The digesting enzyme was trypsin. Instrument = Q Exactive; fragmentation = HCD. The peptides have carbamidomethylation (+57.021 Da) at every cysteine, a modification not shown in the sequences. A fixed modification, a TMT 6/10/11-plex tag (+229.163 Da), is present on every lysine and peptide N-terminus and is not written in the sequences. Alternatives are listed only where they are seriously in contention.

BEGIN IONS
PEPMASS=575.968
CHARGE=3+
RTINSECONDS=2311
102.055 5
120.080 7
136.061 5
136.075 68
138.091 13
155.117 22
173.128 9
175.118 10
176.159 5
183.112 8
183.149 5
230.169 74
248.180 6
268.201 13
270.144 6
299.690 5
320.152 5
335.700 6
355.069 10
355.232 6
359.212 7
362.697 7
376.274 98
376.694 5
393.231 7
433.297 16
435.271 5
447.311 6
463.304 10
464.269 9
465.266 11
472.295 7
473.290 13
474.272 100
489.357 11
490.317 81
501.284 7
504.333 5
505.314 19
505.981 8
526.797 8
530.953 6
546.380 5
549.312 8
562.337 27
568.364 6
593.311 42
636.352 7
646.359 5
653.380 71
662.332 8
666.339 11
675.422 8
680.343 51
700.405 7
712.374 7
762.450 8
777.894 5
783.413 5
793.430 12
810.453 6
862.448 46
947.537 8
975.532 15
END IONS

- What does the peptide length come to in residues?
  10 residues.

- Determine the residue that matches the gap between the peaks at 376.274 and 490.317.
  The step is 114.043; asparagine (N) has residue mass 114.043 and matches it.

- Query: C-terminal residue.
  Lysine, K.

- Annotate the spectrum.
  376.27 (y1+), 490.32 (y2+), 653.38 (y3+), 393.23 (b1+), 464.27 (b2+), 593.31 (b3+), 680.34 (b4+), 793.43 (b5+), 473.29 (y2-NH3+), 636.35 (y3-NH3+), 662.33 (b4-H2O+), 862.45 (b6-H3PO4+), 975.53 (b7-H3PO4+), 102.06 (imm. E), 136.08 (imm. Y), 230.17 (cleaved tag)

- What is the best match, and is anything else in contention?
  #1 YAESLS[Phospho]IYNK, confident

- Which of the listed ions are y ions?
  y1, y2 and y3.

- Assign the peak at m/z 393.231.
  The annotation at m/z 393.231 is b1+, which stands for the first residue (Y), charge 1+.